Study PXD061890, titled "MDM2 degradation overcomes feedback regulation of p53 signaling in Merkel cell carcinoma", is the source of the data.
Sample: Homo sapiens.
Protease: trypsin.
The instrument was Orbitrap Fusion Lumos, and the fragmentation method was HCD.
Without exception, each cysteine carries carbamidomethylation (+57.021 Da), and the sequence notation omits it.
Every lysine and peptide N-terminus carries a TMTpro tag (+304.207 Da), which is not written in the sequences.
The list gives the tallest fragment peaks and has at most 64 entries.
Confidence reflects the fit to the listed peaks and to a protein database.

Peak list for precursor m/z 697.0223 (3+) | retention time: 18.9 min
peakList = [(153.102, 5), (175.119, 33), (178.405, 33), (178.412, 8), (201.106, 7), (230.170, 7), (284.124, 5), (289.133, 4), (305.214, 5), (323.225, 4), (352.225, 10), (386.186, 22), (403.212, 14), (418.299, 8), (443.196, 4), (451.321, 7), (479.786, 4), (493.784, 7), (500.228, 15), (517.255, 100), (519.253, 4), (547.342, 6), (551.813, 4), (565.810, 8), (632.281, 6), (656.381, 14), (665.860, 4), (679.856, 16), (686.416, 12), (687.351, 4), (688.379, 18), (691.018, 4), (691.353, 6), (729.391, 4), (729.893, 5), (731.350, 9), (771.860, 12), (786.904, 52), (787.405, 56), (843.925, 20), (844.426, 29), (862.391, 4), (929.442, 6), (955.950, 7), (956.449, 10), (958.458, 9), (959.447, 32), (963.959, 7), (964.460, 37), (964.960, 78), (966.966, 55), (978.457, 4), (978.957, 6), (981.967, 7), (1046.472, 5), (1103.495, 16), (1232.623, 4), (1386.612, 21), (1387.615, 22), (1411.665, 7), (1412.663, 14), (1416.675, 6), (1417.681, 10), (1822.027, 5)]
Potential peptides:
* IERPGEGSPMVDNPMR (confidence 0.99)
Matched intensity: 59%; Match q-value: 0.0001; From protein: E3 ubiquitin-protein ligase UHRF1 (UHRF1, Q96T88); Protein positions: 280-295; Taxon: Homo sapiens; Observed mass: 2088.045 Da; Residues whose order the peaks leave open: P4-E6, P14-M15
Annotated peaks:
m/z 175.119: y1
m/z 403.212: y3
m/z 517.255: y4
m/z 632.281: y5
m/z 731.350: y6
m/z 862.391: y7
m/z 959.447: y8
m/z 1046.472: y9
m/z 1103.495: y10
m/z 1386.612: y13
m/z 771.860: y14++
m/z 418.299: b1
m/z 547.342: b2
m/z 352.225: b3++
m/z 493.784: b6++
m/z 565.810: b8++
m/z 679.856: b10++
m/z 729.391: b11++
m/z 786.904: b12++
m/z 843.925: b13++
m/z 289.133: y2-NH3
m/z 386.186: y3-NH3
m/z 500.228: y4-NH3
m/z 686.416: b3-NH3
m/z 691.018: p-H2O+++
m/z 284.124: PGE internal
m/z 443.196: PMVD internal
m/z 305.214: tag ion
m/z 691.353: p-H2O+++ M+1
m/z 729.893: b11++ M+1
m/z 787.405: b12++ M+1
m/z 844.426: b13++ M+1
m/z 1387.615: y13 M+1